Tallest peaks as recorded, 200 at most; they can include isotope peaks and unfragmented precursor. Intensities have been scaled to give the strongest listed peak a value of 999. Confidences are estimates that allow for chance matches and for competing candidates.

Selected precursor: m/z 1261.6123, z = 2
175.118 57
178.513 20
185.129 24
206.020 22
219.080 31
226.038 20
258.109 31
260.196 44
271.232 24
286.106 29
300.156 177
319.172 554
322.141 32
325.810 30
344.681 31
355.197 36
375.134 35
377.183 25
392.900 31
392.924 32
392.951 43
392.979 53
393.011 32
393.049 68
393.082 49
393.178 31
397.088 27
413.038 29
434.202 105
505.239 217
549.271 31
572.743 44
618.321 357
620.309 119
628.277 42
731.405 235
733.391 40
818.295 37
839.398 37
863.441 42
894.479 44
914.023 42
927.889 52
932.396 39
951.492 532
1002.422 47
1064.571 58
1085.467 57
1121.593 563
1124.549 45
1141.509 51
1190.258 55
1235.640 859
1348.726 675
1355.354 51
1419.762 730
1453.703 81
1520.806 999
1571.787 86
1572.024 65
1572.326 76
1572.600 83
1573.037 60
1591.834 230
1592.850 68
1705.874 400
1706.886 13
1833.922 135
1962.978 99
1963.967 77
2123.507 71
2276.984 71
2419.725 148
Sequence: ALDMQEENATALNGLGYILADSGR (0.99)
Modifications: none
Theoretical neutral mass: 2521.2119 Da
Precursor error: -0.7 ppm
Explained intensity: 74%
Cleavages seen: 18 of 23
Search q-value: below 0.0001
Source protein: Tetratricopeptide repeat protein (FUT82_11735, A0A0B7H187)
Position in protein: 132-155
Residues the ladder does not order: A1-L2, M4-E7, S22-G23
Identified fragments: [(175.118, "y1"), (185.129, "b2"), (258.109, "internal QE"), (300.156, "b3"), (319.172, "y3"), (375.134, "internal DMQ"), (434.202, "y4"), (505.239, "y5"), (618.321, "y6"), (731.405, "y7"), (894.479, "y8"), (951.492, "y9"), (1002.422, "b9"), (1064.571, "y10"), (1085.467, "b10-H2O"), (1121.593, "y11"), (1235.640, "y12"), (1348.726, "y13"), (1419.762, "y14"), (1520.806, "y15"), (1591.834, "y16"), (1592.850, "y16 M+1"), (1705.874, "y17"), (1706.886, "y17 M+1")]

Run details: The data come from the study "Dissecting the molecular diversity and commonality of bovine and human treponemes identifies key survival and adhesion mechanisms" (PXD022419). Experimental condition: organism: Treponema phagedenis; material: cell pellet. Digestion protease: trypsin. Instrument: Q Exactive.